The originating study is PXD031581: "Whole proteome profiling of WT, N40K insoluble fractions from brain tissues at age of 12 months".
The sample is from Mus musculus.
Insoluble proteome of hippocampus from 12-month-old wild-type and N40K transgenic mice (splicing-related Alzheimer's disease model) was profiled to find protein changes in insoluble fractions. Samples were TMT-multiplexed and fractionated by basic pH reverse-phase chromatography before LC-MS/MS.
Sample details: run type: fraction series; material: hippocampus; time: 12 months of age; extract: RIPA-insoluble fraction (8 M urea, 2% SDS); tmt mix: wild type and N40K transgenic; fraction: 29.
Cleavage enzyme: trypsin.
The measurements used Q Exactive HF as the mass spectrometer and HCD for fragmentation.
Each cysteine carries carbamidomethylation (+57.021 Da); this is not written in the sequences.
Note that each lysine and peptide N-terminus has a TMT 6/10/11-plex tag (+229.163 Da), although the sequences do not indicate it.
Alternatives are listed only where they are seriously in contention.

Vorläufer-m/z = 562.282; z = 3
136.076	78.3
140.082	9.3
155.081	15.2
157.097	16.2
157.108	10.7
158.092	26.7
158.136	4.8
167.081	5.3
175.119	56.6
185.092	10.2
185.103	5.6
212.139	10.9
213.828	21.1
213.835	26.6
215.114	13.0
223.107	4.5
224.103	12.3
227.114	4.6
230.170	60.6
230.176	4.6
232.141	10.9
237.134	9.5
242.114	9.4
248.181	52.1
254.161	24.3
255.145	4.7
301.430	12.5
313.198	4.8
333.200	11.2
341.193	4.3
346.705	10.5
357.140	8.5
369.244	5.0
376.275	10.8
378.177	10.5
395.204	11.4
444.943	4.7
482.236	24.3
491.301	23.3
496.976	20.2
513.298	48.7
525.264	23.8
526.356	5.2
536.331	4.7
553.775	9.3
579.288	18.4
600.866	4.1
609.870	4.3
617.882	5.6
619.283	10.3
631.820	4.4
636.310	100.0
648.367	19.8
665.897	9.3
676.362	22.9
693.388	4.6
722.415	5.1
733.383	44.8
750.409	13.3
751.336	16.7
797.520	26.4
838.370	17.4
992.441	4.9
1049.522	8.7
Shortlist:
- RSGYGPSDGPSYGR (0.99)
Share of listed intensity explained: 66% | Backbone bonds with an ion: 10 of 13
Matched peaks: imm Y at 136.076, internal GP at 155.081, internal PS-28 at 157.097, y1-18 at 157.108, y1-17 at 158.092, internal PS-18 at 167.081, y1 at 175.119, internal PS at 185.092, y2-17 at 215.114, internal GPS-18 at 224.103, tag ion at 230.170, y2 at 232.141, internal GPS at 242.114, internal GPSD at 357.140, y3-17 at 378.177, y3 at 395.204, y4 at 482.236, b3-17 at 513.298, b8(2+) at 525.264, b9(2+) at 553.775, y5 at 579.288, y6-17 at 619.283, y6 at 636.310, b4-17 at 676.362, b4 at 693.388, a5 at 722.415, b5-17 at 733.383, b5 at 750.409, y7 at 751.336, y8 at 838.370, y10 at 992.441, b8 at 1049.522